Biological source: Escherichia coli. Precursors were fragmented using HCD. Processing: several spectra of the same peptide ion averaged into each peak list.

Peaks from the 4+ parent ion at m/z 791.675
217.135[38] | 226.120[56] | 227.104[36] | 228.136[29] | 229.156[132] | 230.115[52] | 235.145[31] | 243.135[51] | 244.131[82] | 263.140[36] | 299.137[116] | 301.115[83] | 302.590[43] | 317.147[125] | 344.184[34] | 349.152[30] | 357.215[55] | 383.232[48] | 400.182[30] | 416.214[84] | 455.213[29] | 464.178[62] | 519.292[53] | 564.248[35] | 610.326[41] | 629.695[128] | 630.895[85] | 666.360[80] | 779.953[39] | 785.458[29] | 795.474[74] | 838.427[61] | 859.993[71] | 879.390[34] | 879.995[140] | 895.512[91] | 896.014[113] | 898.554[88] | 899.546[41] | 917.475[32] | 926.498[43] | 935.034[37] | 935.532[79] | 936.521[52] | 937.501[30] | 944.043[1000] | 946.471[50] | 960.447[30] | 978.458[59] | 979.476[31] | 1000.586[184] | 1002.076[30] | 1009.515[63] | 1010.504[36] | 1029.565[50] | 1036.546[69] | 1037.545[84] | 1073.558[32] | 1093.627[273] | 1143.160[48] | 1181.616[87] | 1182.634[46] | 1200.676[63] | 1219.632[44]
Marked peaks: 383.232 = y_9(3+), 630.895 = y_10(2+) +L, 795.474 = y_13(2+) +TLD, 859.993 = y_14(2+) +E, 895.512 = y_15(2+) +A, 944.043 = y_16(2+) +P, 629.695 = y_16(3+), 1000.586 = y_17(2+) +L, 1093.627 = y_18(2+) +W, 1143.160 = y_19(2+) +V, 1200.676 = y_20(2+) +D, 317.147 = b_3 +STQ, 416.214 = b_4 +V, 879.390 = b_8, 978.458 = b_9 +V, 935.034 = y_16-18(2+), 935.532 = y_16-17(2+), 299.137 = b_3-18, 960.447 = b_9-18, 228.136 = int. QV, 230.115 = int. TQ, 235.145 = int. VY-28, 263.140 = int. VY, 301.115 = int. GQD, 344.184 = int. ETL, 349.152 = int. YGQ, 400.182 = int. GQDV, 464.178 = int. YGQD, 896.014 = y_15(2+) 13C, 979.476 = b_9 13C
Match: STQVYGQDVWLPAETLDLIREYRVAIK, 0.90
Modified residues: none; Matched intensity: 63%; From protein: Isocitrate dehydrogenase [NADP] (icd, P08200); Taxon: Escherichia coli; Order not shown by the fragments: S1-Q3, Y5-Q7, T15-D17, I19-K27